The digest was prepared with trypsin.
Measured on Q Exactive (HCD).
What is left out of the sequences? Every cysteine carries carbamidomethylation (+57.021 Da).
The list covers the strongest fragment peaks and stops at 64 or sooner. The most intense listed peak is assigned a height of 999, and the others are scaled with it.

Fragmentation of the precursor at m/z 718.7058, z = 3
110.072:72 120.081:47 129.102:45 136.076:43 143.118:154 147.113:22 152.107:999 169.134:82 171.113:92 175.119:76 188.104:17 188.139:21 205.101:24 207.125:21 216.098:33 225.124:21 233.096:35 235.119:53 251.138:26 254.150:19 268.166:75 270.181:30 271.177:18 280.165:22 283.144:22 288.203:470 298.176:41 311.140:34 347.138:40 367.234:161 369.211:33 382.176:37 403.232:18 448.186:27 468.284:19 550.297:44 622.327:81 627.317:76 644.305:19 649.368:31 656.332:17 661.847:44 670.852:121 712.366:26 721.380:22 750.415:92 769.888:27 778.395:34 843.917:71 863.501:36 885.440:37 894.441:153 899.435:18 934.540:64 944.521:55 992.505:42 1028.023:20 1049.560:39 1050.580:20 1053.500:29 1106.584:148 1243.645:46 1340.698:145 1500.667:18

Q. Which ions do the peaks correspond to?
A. {"immonium H": 110.072, "immonium F": 120.081, "a2": 143.118, "b2": 171.113, "y1": 175.119, "int(NT-CO)": 188.104, "int(TM-CO)": 205.101, "int(PH-CO)": 207.125, "int(NT)": 216.098, "int(TM)": 233.096, "int(PH)": 235.119, "int(AK[+68.0262])": 268.166, "int(K[+68.0262]T-CO)": 270.181, "y2-NH3": 271.177, "int(K[+68.0262]T-H2O)": 280.165, "y2": 288.203, "int(K[+68.0262]T)": 298.176, "int(TMN)": 347.138, "b3": 367.234, "int(AK[+68.0262]T)": 369.211, "y3": 403.232, "int(TMNT)": 448.186, "b4": 468.284, "y4": 550.297, "y11^2": 622.327, "y5": 649.368, "y12-H2O^2": 661.847, "y12^2": 670.852, "y13-H2O^2": 712.366, "y13^2": 721.380, "y6": 750.415, "y14-NH3^2": 769.888, "y14^2": 778.395, "y15^2": 843.917, "y7": 863.501, "y16-H2O^2": 885.440, "y16^2": 894.441, "y8": 934.540, "y17^2": 992.505, "y18^2": 1028.023, "y9": 1049.560, "y10": 1106.584, "y11": 1243.645, "y12": 1340.698}

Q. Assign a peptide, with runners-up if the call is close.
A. VAK[+68.0262]TMNTPHGDAITVFDLR (99%)

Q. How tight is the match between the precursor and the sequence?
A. Compared with the calculated m/z (718.7053), the error amounts to +0.8 ppm.